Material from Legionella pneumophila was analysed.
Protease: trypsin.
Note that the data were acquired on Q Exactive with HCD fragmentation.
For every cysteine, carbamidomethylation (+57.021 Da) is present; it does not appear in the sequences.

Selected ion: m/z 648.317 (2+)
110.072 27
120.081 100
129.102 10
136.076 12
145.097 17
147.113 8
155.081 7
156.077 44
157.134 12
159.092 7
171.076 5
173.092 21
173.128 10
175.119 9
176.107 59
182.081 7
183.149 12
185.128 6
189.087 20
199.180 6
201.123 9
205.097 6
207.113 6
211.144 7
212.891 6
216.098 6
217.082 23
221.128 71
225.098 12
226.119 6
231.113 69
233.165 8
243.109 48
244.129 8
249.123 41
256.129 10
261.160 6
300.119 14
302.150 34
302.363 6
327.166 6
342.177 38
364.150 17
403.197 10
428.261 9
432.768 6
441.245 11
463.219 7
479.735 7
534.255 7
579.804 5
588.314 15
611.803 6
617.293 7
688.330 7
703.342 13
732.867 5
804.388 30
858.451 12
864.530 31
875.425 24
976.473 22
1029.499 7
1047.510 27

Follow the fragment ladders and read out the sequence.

The neutral mass calculated from the precursor m/z 648.317 and charge 2+ is 1294.619 Da.

Here is the y series, read from the C-terminus and starting from water plus a proton (19.018):
y1 156.077: +137.059 = H
y2 243.109: +87.032 = S
y3 342.177: +99.068 = V
y4 441.245: +99.068 = V
y5 588.314: +147.069 = F
y6 703.342: +115.028 = D
y7 804.388: +101.046 = T
y8 875.425: +71.037 = A
y9 976.473: +101.048 = T
y10 1047.510: +71.037 = A
From the end of the y ladder to the whole peptide (MH+): 248.12 = a gap, perhaps F + T

The steps fix <248.12>ATATDFVVSH, where a mass stands for residues that they leave open.

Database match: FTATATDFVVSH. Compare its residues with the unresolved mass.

FT weighs 248.116, for the gap of 248.12.
Its calculated mass is 1294.619 Da, and the precursor gives 1294.619.

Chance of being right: 99%
Annotation:
m/z 110.072: imm. H
m/z 120.081: imm. F
m/z 145.097: internal TA-28
m/z 155.081: internal TA-18
m/z 156.077: y(1)
m/z 173.092: internal TA
m/z 189.087: internal TD-28
m/z 217.082: internal TD
m/z 221.128: a(2)
m/z 225.098: y(2)-18
m/z 226.119: internal ATA-18
m/z 231.113: b(2)-18
m/z 243.109: y(2)
m/z 244.129: internal ATA
m/z 249.123: b(2)
m/z 302.150: b(3)-18
m/z 342.177: y(3)
m/z 364.150: internal TDF
m/z 403.197: b(4)-18
m/z 441.245: y(4)
m/z 463.219: internal TDFV
m/z 479.735: y(9)-18^2
m/z 588.314: y(5)
m/z 703.342: y(6)
m/z 804.388: y(7)
m/z 875.425: y(8)
m/z 976.473: y(9)
m/z 1029.499: y(10)-18
m/z 1047.510: y(10)